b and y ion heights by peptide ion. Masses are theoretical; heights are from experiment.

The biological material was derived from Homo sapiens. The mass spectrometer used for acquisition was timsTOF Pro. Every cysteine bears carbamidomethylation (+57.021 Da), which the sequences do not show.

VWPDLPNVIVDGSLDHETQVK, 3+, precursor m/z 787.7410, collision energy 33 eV
286.155 54 b2
374.240 50 y3
475.287 86 y4
611.319 62 b5
741.389 100 y6
875.952 89 y16^2
921.483 48 b8
932.494 73 y17^2
990.008 46 y18^2
1034.567 20 b9
1038.534 57 y19^2
1058.521 51 b19^2
1113.553 37 y10

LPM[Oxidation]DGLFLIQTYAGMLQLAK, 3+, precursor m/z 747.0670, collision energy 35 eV
331.234 82 y3
530.228 100 b5
572.377 99 y5
760.439 70 y7
790.380 59 b7
831.476 55 y8
903.464 82 b8
994.539 52 y9
1016.549 30 b9
1095.587 27 y10
1144.607 46 b10

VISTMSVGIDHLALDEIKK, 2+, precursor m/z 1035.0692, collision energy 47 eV
300.192 7 b3
517.334 7 y4
532.280 100 b5
619.312 66 b6
632.361 40 y5
718.380 45 b7
816.483 75 y7
888.486 66 b9
1003.513 42 b10
1351.758 38 y12
1537.858 34 y14

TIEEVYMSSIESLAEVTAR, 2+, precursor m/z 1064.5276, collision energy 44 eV
344.182 64 b3
347.204 67 y3
446.272 91 y4
572.293 76 b5
575.315 52 y5
646.352 59 y6
735.356 100 b6
759.436 28 y7
866.396 96 b7
953.428 67 b8
975.511 71 y9
1040.460 47 b9
1088.595 9 y10
1153.545 75 b10
1175.627 58 y11
1262.659 69 y12

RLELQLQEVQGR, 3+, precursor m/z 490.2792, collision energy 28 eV
232.140 9 y2
270.192 10 b2
320.692 4 b5^2
360.199 20 y3
377.235 9 b6^2
399.235 49 b3
459.267 36 y4
505.785 9 b8^2
512.319 49 b4
588.310 100 y5
640.378 94 b5
716.369 51 y6
753.462 33 b6
829.453 35 y7
881.520 6 b7
957.511 7 y8
1010.563 3 b8
1109.631 5 b9

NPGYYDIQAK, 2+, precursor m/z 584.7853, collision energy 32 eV
212.103 33 b2
218.150 36 y2
269.124 27 b3
346.208 31 y3
459.293 32 y4
574.320 48 y5
595.251 24 b5
710.278 3 b6
737.383 89 y6
823.362 22 b7
900.446 43 y7
957.468 100 y8
1054.520 35 y9

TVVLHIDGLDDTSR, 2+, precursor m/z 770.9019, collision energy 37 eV
300.192 66 b3
363.199 100 y3
478.226 28 y4
550.335 41 b5
663.419 23 b6
763.358 69 y7
778.446 27 b7
878.385 21 y8
948.551 45 b9
991.469 52 y9
1128.528 20 y10
1279.653 47 b12

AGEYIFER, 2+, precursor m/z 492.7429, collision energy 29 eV
258.108 16 b3
304.162 25 y2
451.230 20 y3
564.314 35 y4
727.377 100 y5
856.420 26 y6
913.441 31 y7

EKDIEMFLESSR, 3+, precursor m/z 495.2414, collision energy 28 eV
349.183 100 y3
373.172 81 b3
478.226 60 y4
591.310 91 y5
615.298 89 b5
738.378 67 y6
746.339 47 b6
869.419 94 y7
893.407 91 b7
1006.491 80 b8

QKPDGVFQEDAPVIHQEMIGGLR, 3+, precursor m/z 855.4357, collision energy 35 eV
469.241 63 b4
520.769 45 y9^2
608.286 81 b11^2
625.330 75 b6
646.370 63 y6
656.812 47 b12^2
710.890 72 y13^2
762.888 50 b14^2
768.404 80 y14^2
772.399 72 b7
775.413 40 y7
895.447 100 b16^2
903.472 46 y8
970.488 53 y17^2
1040.531 61 y9
1048.533 51 y19^2
1144.527 31 b10
1153.615 12 y10
1154.573 69 y21^2
1215.564 36 b11
1411.685 57 b13

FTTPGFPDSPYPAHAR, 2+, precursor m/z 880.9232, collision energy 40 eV
383.215 91 y3
454.252 100 y4
551.305 51 y5
811.421 49 y7
898.453 22 y8
1110.533 73 y10
1210.542 95 b11
1314.623 60 y12

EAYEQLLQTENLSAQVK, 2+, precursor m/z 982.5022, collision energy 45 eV
364.150 38 b3
374.240 48 y3
445.277 57 y4
532.309 46 y5
621.251 46 b5
645.393 100 y6
734.336 52 b6
847.420 58 b7
888.479 48 y8
975.478 17 b8
989.526 43 y9
1230.669 28 y11
1600.854 16 y14

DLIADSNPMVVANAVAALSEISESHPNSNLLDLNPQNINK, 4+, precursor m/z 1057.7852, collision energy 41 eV
342.202 62 b3
615.298 33 b6
698.383 45 y12^2
713.394 28 y6
729.341 63 b7
827.437 60 y7
957.435 82 b9
1055.548 50 y9
1056.503 60 b10
1067.530 60 y19^2
1124.072 29 y20^2
1232.109 100 y22^2
1288.651 7 y23^2
1324.170 61 y24^2
1359.688 44 y25^2